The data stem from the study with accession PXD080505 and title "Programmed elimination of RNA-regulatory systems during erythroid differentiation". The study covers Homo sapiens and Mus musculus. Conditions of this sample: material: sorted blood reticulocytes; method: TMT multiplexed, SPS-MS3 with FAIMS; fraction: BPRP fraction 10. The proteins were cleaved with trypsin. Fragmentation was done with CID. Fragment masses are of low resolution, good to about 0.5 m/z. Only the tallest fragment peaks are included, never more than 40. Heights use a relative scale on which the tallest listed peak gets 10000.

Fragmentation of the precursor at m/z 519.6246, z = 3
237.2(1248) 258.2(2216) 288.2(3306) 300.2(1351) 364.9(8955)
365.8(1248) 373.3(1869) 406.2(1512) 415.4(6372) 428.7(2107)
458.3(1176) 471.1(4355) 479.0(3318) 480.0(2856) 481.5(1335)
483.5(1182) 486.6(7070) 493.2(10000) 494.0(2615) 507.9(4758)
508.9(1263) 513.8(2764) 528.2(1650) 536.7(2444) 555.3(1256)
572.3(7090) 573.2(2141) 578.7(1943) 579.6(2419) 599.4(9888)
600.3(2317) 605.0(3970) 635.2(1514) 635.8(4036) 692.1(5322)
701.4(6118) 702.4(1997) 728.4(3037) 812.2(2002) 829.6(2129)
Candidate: (+229.16)-NAALEQENGLLR
Confidence: confident
Also possible: -
Mass error: -0.1 ppm; Share of listed intensity explained: 55%; Backbone bonds with an ion: 9 of 11; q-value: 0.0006; Neutral mass: 1555.852 Da
Annotation: 288.2 (y2) | 458.3 (y4) | 572.3 (y5) | 701.4 (y6) | 829.6 (y7) | 536.7 (y9(2+)) | 599.4 (b4) | 728.4 (b5) | 428.7 (b6(2+)) | 493.2 (b7(2+)) | 578.7 (b9(2+)) | 635.2 (b10(2+)) | 692.1 (b11(2+)) | 555.3 (y5-NH3) | 406.2 (y7-H2O(2+)) | 415.4 (y7(2+) or b2) | 513.8 (prec-H2O(3+)) | 573.2 (y5+i) | 600.3 (b4+i) | 702.4 (y6+i)